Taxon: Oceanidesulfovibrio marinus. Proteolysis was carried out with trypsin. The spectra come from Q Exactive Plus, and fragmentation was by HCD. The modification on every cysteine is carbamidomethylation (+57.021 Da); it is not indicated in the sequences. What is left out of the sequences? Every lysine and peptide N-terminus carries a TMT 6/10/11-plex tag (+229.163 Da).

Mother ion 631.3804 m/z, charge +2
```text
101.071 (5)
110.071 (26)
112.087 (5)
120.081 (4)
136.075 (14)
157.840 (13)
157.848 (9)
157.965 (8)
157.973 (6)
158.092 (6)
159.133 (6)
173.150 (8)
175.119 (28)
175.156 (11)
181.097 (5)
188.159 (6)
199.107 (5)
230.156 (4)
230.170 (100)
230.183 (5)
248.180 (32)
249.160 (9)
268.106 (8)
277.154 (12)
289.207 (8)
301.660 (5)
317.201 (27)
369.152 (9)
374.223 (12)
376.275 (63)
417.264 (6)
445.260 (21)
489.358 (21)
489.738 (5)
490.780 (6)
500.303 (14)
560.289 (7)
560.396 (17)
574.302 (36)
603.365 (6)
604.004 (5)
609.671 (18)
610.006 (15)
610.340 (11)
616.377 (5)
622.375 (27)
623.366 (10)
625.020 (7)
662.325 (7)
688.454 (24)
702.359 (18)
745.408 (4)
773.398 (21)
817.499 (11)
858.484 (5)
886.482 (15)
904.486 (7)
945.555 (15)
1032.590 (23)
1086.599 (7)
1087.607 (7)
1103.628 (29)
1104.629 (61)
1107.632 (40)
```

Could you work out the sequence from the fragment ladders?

From precursor m/z 631.3804 and charge 2+, the neutral mass comes to 1260.746 Da.

y ladder, starting at 19.018 for water plus a proton, read from the C-terminus:
y1 376.275: +357.257 = K(+229.16)
y2 489.358: +113.083 = L/I
y3 560.396: +71.038 = A
y4 688.454: +128.058 = Q
y5 817.499: +129.045 = E
y ion 945.555: +128.056 = a gap consistent with Q, or A + G
Spacing between the final y ion and MH+: 316.20 = S with the terminal +229.16

The b series is read from the N-terminus and starts from a proton (1.007):
b1 317.201: +316.194 = S with the terminal +229.16
b2 374.223: +57.022 = G
b3 445.260: +71.037 = A
b4 574.302: +129.042 = E
b5 702.359: +128.057 = Q
b6 773.398: +71.039 = A
b7 886.482: +113.084 = L/I
Interval from the last b ion to the full peptide (MH+ less H2O): 357.26 = K(+229.16)

The peptide comes out as SGAEQALK, calculated mass 1260.744 Da. The steps do not tell L from I, so the letters chosen there are not shown by the ladders.

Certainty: 0.99
Fragment annotation: 101.071 [Q immonium], 230.170 [intact tag], 289.207 [a1+], 317.201 [b1+], 374.223 [b2+], 376.275 [y1+], 417.264 [a3+], 445.260 [b3+], 489.358 [y2+], 560.396 [y3+], 574.302 [b4+], 622.375 [precursor-H2O++], 688.454 [y4+], 702.359 [b5+], 773.398 [b6+], 817.499 [y5+], 858.484 [a7+], 886.482 [b7+], 945.555 [y7+]